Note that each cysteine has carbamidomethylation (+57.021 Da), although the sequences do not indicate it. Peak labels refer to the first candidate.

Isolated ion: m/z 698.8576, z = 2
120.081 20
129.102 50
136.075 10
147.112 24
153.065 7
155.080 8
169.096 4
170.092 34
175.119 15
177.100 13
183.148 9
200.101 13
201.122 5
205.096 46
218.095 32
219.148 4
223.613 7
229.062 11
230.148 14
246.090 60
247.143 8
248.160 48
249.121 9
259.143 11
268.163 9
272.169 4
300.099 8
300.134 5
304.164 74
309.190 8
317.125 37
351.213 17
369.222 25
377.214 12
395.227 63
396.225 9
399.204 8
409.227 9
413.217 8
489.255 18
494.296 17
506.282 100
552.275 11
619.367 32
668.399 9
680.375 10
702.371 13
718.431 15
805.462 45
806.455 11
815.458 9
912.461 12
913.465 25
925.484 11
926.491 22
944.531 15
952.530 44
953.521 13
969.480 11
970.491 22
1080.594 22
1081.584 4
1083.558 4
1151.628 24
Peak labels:
506.282 → y4
246.090 → b2
805.462 → y7
952.530 → y8
317.125 → b3
619.367 → y5
218.095 → a2
1151.628 → y10
1080.594 → y9
120.081 → immonium F
489.255 → y4-17
351.213 → internal PPR
718.431 → y6
200.101 → internal AQ
229.062 → b2-17
409.227 → y3
300.099 → b3-17
Interpretation: NMAQFSVLPPRH
Probability correct: 0.99
PTMs: none | Elemental formula: C62H97N19O16S | Calculated mass: 1395.7081 Da | Cleavages seen: 8 of 11 | Protein match: S-methyl-5'-thioadenosine phosphorylase (Mtap, Q9CQ65) | Protein positions: 272-283 | Species: Mus musculus | Measured neutral mass: 1395.701 Da | Residues the ladder does not order: N1-M2, P10-H12

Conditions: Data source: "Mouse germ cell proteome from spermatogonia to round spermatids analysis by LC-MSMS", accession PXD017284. The sample comes from Mus musculus. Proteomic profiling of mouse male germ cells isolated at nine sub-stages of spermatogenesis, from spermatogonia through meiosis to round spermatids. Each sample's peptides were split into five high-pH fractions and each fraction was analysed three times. Sample details: material: male germ cells; fraction: fraction 5. Protein digestion was performed with trypsin. Instrument: Q Exactive HF, HCD.